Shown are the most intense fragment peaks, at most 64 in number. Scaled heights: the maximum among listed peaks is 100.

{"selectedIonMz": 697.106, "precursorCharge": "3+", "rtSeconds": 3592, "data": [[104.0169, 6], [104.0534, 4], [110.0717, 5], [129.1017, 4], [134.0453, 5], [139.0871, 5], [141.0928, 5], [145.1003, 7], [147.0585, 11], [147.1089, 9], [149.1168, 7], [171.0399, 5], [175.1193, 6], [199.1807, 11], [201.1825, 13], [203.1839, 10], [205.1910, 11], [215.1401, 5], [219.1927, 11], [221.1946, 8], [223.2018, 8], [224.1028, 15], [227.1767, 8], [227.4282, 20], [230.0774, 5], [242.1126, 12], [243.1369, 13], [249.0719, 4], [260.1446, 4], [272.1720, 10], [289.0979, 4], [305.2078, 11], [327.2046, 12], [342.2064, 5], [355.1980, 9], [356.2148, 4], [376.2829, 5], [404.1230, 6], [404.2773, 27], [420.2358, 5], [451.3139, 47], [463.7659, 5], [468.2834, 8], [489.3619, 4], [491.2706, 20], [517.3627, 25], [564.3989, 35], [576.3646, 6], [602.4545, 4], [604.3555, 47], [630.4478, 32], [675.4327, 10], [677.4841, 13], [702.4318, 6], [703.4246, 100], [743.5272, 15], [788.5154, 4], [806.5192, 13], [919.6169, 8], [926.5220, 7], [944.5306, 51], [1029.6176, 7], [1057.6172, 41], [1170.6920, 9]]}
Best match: (+304.21)-GELVPSGIILELLK(+304.21) (99%)
Mods: an iTRAQ 8-plex tag on the N-terminus and an iTRAQ 8-plex tag on K14
Molecular formula: C83[13C]14H169N21[15N]2O26
Explained intensity: 54%
Order not shown by the fragments: G1-E2, P5-G7
Peak assignments: b(4) 703.42 | b(7) 944.53 | b(3) 604.36 | y(1) 451.31 | b(8) 1057.62 | y(2) 564.40 | b(2) 491.27 | int PSG-H2O 224.10 | y(3) 677.48 | y(4) 806.52 | int PSG 242.11 | a(4) 675.43 | b(9) 1170.69 | int PSGI 355.20 | y(5) 919.62 | b(7)-H2O 926.52 | a(8) 1029.62 | a(3) 576.36 | int ILE 356.21 | y(4)-H2O 788.52

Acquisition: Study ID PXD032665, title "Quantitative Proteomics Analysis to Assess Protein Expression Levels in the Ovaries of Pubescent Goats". The sample under study is from Capra hircus. Experimental condition: strain: Anhui white goat; material: ovary; itraq mix: prepubertal and pubertal ovaries. The enzyme used for digestion was trypsin. For these measurements the instrument was Q Exactive HF.